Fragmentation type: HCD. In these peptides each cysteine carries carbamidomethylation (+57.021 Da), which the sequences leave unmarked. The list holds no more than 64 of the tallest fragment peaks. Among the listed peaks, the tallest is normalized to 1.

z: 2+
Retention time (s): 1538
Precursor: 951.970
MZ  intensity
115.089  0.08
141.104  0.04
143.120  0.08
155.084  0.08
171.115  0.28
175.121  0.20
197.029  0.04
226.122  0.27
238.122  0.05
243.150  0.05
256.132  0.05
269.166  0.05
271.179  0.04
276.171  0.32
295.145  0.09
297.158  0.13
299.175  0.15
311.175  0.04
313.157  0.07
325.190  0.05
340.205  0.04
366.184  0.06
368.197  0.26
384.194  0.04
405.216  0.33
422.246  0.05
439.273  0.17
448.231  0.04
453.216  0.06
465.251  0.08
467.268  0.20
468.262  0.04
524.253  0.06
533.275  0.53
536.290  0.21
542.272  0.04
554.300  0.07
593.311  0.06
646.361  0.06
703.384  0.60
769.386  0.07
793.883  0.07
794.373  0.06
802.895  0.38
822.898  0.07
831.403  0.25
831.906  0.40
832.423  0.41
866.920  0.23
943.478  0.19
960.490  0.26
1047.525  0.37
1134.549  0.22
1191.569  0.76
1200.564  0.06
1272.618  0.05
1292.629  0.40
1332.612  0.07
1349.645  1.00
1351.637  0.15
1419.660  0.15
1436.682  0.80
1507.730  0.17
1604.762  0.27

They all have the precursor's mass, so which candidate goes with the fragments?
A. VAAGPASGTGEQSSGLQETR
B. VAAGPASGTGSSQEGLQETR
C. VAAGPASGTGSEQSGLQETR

B.

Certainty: almost certain, 99%
Matched peaks:
- a2, 143.120
- internal-GP, 155.084
- b2, 171.115
- y1, 175.121
- internal-AGP, 226.122
- internal-PAS-H2O, 238.122
- internal-PAS, 256.132
- a4, 271.179
- y2, 276.171
- internal-AAGP, 297.158
- b4, 299.175
- internal-GPAS, 313.157
- y3, 405.216
- a6, 439.273
- b6, 467.268
- y4, 533.275
- b7-H2O, 536.290
- b7, 554.300
- b8-H2O, 593.311
- y5, 646.361
- y6, 703.384
- b10, 769.386
- y16-H2O 2+, 793.883
- y16-NH3 2+, 794.373
- y16 2+, 802.895
- y17 2+, 831.403
- y17 2+ isotope, 831.906
- y7, 832.423
- y18 2+, 866.920
- y8, 960.490
- y9, 1047.525
- y10, 1134.549
- y11, 1191.569
- b14, 1200.564
- y12, 1292.629
- y13-NH3, 1332.612
- y13, 1349.645
- y14-NH3, 1419.660
- y14, 1436.682
- y15, 1507.730
- y16, 1604.762